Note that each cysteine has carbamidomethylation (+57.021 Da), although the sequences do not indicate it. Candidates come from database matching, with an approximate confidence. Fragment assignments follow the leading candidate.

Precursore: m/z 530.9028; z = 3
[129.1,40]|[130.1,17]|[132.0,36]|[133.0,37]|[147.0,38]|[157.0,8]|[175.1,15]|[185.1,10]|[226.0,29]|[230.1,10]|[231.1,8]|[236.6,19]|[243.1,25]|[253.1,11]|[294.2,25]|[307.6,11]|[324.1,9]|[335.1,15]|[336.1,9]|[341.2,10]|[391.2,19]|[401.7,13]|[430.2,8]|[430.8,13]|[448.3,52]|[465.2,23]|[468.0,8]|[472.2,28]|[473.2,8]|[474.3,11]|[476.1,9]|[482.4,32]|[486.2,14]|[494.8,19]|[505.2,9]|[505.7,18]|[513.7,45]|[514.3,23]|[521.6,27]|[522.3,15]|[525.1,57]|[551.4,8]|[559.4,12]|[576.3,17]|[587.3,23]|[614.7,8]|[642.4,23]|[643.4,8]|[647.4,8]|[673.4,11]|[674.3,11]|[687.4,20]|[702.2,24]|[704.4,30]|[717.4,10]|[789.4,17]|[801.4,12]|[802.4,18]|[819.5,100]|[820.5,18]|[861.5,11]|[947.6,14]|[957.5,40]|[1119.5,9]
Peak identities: 525.1: precursor-H2O³⁺; 482.4: b4; 472.2: y3; 294.2: y4²⁺; 702.2: y5; 587.3: y4; 642.4: b5; 802.4: b6; 789.4: y6; 335.1: y2; 175.1: y1; 401.7: b6²⁺; 1119.5: b9; 473.2: y3 M+1; 643.4: b5 M+1; 551.4: b9-H2O²⁺
What it could be:
1) IRVLCCSDDHCR, probability 99%
PTMs: only the fixed ones
Molecular formula: C61H103N23O21S3
Error: +0.3 ppm
Intensity explained: 25%
Backbone bonds with an ion: 8 of 11
Species: Homo sapiens

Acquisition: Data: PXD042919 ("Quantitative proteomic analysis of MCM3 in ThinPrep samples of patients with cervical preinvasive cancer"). Taxon: Homo sapiens. Pilot clinical proteomics study testing whether proteins measured in residual ThinPrep cervical cytology samples (notably MCM3 and EVPL) can discriminate women with no lesion (NILM), ASC-US and low-grade lesion or worse (≥LSIL). These runs are the label-free DDA shotgun analyses of individual patient ThinPrep samples, measured in monthly batches on two Orbitrap instruments; targeted PRM was used for quantification. Conditions of this sample: material: cervical cytology cells (ThinPrep liquid-based sample); method: Orbitrap Fusion, DDA. Proteins were cut into peptides with trypsin. Fragments were measured at unit resolution, so match them within 0.5 m/z.